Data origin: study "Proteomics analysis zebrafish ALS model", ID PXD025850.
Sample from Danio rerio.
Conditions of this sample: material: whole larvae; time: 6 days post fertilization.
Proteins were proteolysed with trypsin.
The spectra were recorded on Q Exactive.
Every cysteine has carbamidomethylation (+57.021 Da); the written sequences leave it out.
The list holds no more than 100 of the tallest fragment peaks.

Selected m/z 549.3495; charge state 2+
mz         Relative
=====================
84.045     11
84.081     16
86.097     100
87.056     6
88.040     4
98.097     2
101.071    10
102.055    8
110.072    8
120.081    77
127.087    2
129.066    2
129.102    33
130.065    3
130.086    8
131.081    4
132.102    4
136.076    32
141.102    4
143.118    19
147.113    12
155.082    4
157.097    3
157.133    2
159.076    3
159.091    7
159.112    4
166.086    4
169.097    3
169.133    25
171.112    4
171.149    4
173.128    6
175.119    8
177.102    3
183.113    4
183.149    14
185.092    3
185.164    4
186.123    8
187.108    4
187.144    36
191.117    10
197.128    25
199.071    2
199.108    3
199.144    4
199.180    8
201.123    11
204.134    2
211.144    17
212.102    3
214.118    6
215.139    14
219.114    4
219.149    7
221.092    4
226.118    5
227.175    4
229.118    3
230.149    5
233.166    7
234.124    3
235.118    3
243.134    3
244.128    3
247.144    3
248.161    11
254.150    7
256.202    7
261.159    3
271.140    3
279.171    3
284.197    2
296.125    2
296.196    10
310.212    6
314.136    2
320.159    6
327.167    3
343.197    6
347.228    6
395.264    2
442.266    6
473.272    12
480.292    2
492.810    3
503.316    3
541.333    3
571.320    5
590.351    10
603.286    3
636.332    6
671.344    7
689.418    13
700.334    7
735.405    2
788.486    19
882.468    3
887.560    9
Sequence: LPVVVSGVVTK - very strong
Modifications: none; Calculated monoisotopic mass: 1096.6856 Da; Error: -1.0 ppm; Share of listed intensity explained: 36%; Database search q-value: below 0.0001; Taxon: Danio rerio; Order not fixed by the main ion series: G7-V8
Assigned peaks: 84.08 K-NH3 immonium, 86.10 L/I immonium, 129.10 y1-H2O+, 130.09 y1-NH3+, 147.11 y1+, 183.15 a2+, 211.14 b2+, 226.12 int VSG-H2O, 230.15 y2-H2O+, 244.13 int VSG, 248.16 y2+, 296.20 int PVV, 310.21 b3+, 343.20 int VVSG, 347.23 y3+, 395.26 int PVVV, 492.81 y10++, 503.32 y5+, 590.35 y6+, 689.42 y7+, 788.49 y8+, 887.56 y9+